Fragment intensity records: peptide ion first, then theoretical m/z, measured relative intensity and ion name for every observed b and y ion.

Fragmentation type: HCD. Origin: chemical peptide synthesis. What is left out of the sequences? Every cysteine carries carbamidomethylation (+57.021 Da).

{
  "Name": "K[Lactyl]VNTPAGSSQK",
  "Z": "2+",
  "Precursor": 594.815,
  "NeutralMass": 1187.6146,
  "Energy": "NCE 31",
  "peaks": [[147.113, 880, "y1"], [275.171, 32, "y2"], [300.192, 427, "b2"], [337.677, 24, "y7²⁺"], [362.203, 58, "y3"], [414.235, 187, "b3"], [449.235, 71, "y4"], [506.257, 105, "y5"], [515.282, 149, "b4"], [521.762, 54, "b10²⁺"], [577.294, 334, "y6"], [674.347, 999, "y7"], [775.394, 194, "y8"], [889.437, 927, "y9"], [988.506, 165, "y10"], [1042.516, 256, "b10"]]
}

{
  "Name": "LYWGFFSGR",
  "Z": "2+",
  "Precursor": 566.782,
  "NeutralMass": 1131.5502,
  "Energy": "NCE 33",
  "peaks": [[175.119, 76, "y1"], [232.140, 27, "y2"], [277.155, 107, "b2"], [319.172, 75, "y3"], [466.241, 173, "y4"], [520.255, 19, "b4"], [613.309, 191, "y5"], [670.331, 699, "y6"], [856.410, 999, "y7"], [1019.473, 123, "y8"]]
}

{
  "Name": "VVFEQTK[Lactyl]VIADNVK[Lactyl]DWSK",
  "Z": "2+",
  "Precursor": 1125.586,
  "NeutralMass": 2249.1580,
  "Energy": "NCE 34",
  "peaks": [[147.113, 112, "y1"], [199.144, 475, "b2"], [234.145, 251, "y2"], [346.213, 196, "b3"], [420.224, 370, "y3"], [475.255, 164, "b4"], [535.251, 510, "y4"], [603.314, 89, "b5"], [704.361, 115, "b6"], [735.367, 565, "y5"], [834.436, 161, "y6"], [904.477, 167, "b7"], [948.479, 380, "y7"], [1003.546, 79, "b8"], [1063.505, 435, "y8"], [1134.543, 999, "y9"], [1247.627, 949, "y10"], [1346.695, 534, "y11"], [1546.811, 236, "y12"], [1647.859, 224, "y13"], [1775.917, 47, "y14"]]
}

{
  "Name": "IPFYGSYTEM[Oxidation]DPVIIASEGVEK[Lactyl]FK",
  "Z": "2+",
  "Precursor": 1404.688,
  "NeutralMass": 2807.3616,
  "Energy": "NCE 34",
  "peaks": [[211.144, 708, "b2"], [294.181, 631, "y2"], [358.213, 616, "b3"], [494.297, 999, "y3"], [623.340, 555, "y4"], [779.430, 670, "y6"], [1066.542, 623, "y9"], [1179.626, 461, "y10"]]
}

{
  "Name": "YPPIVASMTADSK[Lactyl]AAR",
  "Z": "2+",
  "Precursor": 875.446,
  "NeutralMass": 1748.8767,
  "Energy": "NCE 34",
  "peaks": [[175.119, 999, "y1"], [261.123, 59, "b2"], [358.176, 81, "b3"], [471.260, 71, "b4"], [604.341, 176, "y5"], [793.914, 383, "y15²⁺"], [891.453, 140, "y8"], [1022.494, 110, "y9"], [1109.526, 178, "y10"], [1180.563, 305, "y11"], [1279.631, 240, "y12"], [1489.768, 505, "y14"]]
}

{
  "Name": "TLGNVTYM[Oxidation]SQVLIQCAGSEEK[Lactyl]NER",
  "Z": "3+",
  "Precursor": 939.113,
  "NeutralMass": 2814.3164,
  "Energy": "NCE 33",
  "peaks": [[175.119, 999, "y1"], [215.139, 184, "b2"], [418.204, 115, "y3"], [618.321, 250, "y4"], [747.363, 156, "y5"], [876.406, 193, "y6"], [1020.459, 528, "y8"], [1091.496, 250, "y9"]]
}

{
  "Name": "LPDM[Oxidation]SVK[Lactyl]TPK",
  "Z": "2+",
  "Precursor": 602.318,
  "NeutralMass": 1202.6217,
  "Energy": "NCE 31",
  "peaks": [[147.113, 999, "y1"], [211.144, 43, "b2"], [244.166, 851, "y2"], [326.171, 146, "b3"], [345.213, 113, "y3"], [439.736, 55, "y7²⁺"], [473.206, 53, "b4"], [480.739, 11, "b8²⁺"], [529.265, 58, "b9²⁺"], [545.329, 111, "y4"], [545.776, 833, "y9²⁺"], [560.238, 7, "b5"], [644.398, 73, "y5"], [659.307, 48, "b6"], [731.430, 28, "y6"], [859.423, 51, "b7"], [878.465, 146, "y7"], [960.471, 25, "b8"], [993.492, 316, "y8"], [1057.523, 253, "b9"], [1090.545, 47, "y9"]]
}